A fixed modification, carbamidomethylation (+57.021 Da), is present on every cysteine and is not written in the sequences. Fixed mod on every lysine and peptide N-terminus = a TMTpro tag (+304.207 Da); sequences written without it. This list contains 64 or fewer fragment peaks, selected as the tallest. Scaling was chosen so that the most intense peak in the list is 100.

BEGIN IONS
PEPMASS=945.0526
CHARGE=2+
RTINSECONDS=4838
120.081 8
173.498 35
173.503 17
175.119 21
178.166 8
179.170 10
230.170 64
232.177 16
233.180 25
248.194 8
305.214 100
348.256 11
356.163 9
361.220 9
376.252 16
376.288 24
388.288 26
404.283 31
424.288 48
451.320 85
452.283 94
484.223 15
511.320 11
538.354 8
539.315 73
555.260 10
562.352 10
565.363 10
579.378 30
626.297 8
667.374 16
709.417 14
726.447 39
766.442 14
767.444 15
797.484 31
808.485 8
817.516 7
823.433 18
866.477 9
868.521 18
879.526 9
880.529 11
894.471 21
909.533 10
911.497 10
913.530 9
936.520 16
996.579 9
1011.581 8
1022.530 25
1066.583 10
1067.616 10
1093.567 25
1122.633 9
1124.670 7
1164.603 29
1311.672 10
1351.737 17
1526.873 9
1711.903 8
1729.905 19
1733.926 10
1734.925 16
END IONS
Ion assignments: 451.320 is y1 | 565.363 is y2 | 709.417 is y4 | 808.485 is y5 | 909.533 is y6 | 452.283 is b1 | 667.374 is b3 | 766.442 is b4 | 879.526 is b5 | 424.288 is a1 | 120.081 is immonium F | 305.214 is intact tag
Top candidate: FTNVLTTVGSNK
Confidence: 99%
Modifications: only the fixed ones; Monoisotopic mass: 1888.0915 Da; Precursor mass error: -0.5 ppm; Bonds covered: 9 of 11; Measured neutral mass: 1888.091 Da

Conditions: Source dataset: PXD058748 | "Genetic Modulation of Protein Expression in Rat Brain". The material is from Rattus norvegicus. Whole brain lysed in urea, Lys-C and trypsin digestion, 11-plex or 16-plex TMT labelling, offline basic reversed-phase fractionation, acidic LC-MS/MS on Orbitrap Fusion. Sample conditions: material: whole brain. Proteins were proteolysed with trypsin. MS/MS on Orbitrap Fusion, fragmentation by HCD.